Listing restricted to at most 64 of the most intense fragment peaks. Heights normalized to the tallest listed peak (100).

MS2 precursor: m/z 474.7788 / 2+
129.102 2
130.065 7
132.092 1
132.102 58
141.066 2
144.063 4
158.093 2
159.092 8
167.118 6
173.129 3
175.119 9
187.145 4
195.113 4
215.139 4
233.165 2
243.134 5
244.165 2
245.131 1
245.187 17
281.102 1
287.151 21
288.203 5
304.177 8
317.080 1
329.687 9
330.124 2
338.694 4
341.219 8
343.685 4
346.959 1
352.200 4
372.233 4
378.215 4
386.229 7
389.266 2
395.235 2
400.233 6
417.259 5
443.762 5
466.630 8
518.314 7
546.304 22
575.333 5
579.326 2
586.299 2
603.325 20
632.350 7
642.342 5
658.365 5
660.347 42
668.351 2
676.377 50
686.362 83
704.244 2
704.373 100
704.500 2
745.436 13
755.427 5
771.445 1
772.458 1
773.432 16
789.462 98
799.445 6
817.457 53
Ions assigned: y1 +L at 132.102, y2 +L at 245.187, b2 +FR at 304.177, b3 +L at 417.259, b4 +E at 546.304, b5 +G at 603.325, b6 +T at 704.373, b7 +L at 817.457, b2-NH3 at 287.151, b3-NH3 at 400.233, b5-NH3 at 586.299, b6-H2O at 686.362, b6-H2O(2+) at 343.685, b7-H2O at 799.445, a3 at 389.266, a5 at 575.333, a6 at 676.377, a7 at 789.462, internal TL-CO at 187.145, internal TL at 215.139, internal LE at 243.134
Interpretation: FRLEGTLL
Assignment confidence: 99%
Other contenders: none in contention
PTMs: none | Chemical formula: C44H73N11O12 | Mass error: -1.0 ppm | Matched intensity: 71% | Backbone bonds with an ion: 6 of 7 | From protein: Gap junction alpha-8 protein (GJA8, P48165) | Protein positions: 141-148 | Organism: Homo sapiens | Specificity: one end was not made by the enzyme

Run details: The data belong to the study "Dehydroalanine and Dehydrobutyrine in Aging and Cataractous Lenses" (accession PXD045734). This sample is of Homo sapiens origin. Enzymatic digestion was performed using trypsin. Instrument: Q Exactive, HCD.